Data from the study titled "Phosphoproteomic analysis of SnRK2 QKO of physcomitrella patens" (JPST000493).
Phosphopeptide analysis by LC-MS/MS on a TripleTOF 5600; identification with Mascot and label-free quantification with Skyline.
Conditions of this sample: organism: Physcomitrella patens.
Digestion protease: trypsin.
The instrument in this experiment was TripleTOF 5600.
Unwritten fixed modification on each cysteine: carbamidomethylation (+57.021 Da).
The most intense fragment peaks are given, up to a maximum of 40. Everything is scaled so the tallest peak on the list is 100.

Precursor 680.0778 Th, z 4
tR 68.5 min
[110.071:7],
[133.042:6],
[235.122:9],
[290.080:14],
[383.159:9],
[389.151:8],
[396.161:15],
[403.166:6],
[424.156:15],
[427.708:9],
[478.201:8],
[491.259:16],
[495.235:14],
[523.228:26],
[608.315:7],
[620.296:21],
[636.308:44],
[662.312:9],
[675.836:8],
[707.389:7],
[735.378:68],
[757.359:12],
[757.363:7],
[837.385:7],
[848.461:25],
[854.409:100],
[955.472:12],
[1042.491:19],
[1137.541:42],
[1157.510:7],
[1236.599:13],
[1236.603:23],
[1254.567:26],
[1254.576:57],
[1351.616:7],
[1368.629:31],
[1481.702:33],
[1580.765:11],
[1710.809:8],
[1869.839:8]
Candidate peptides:
#1 GDNHVLVLCEVLNPDSTPHETNTR | 0.99
Mods: only the fixed ones | Formula: C113H181N35O41S | Monoisotopic mass: 2716.2875 Da | Precursor mass error: -2.0 ppm | Explained intensity: 80% | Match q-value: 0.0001 | Neutral mass: 2716.282 Da | Stretches of unproven order: G1-H4, C9-E10, T21-R24
Fragment assignments: 491.259: y4, 620.296: y5, 757.359: y6, 854.409: y7, 427.708: y7^2, 955.472: y8, 1042.491: y9, 1157.510: y10, 1254.567: y11, 1368.629: y12, 1481.702: y13, 1580.765: y14, 1869.839: y16, 424.156: b4, 523.228: b5, 636.308: b6, 735.378: b7, 848.461: b8, 1137.541: b10, 1236.603: b11, 837.385: y7-NH3, 396.161: a4, 608.315: a6, 290.080: internal CE, 389.151: internal CEV, 403.166: internal LCE, 110.071: immonium H, 133.042: immonium C(cam)